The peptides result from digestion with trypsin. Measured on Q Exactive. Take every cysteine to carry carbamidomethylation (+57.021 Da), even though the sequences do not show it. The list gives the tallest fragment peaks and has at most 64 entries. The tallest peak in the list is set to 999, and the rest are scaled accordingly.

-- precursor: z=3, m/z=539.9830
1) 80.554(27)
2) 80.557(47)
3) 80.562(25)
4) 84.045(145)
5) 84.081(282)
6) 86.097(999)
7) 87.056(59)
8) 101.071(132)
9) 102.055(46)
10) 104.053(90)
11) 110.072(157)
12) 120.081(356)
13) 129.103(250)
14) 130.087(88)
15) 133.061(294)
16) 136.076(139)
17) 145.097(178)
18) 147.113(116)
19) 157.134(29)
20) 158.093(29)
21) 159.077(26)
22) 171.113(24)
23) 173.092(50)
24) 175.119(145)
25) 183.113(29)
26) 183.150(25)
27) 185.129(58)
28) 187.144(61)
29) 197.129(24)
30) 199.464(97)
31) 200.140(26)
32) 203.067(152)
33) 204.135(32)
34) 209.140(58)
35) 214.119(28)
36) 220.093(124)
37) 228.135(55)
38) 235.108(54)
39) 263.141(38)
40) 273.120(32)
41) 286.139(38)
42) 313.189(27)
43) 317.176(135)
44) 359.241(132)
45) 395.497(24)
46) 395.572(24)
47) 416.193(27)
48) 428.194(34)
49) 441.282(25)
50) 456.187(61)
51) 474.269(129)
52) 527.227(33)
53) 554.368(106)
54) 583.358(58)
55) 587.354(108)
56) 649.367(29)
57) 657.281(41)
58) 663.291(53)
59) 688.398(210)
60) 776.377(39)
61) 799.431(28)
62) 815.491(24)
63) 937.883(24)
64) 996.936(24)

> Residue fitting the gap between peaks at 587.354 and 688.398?
For a gap of 101.044, the match is threonine (T), with residue mass 101.048.

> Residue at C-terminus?
R, that is, arginine.

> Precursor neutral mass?
The neutral mass is 1616.927 Da, from (m/z − 1.00728) × 3.

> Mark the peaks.
175.119,y1
359.241,y3
474.269,y4
587.354,y5
688.398,y6
441.282,b4
554.368,b5
158.093,y1-NH3
799.431,y7-NH3
120.081,b2-H2O^2+
313.189,int. QLA
84.045,imm(Q-NH3)
84.081,imm(K-NH3)
86.097,imm(L/I)
101.071,imm(Q)

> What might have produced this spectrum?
{"KQLALFTQTLDALR": "99%"}

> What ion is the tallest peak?
The ion observed at m/z 86.097 is imm(L/I). It represents the immonium ion of leucine or isoleucine.

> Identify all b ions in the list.
b4 and b5.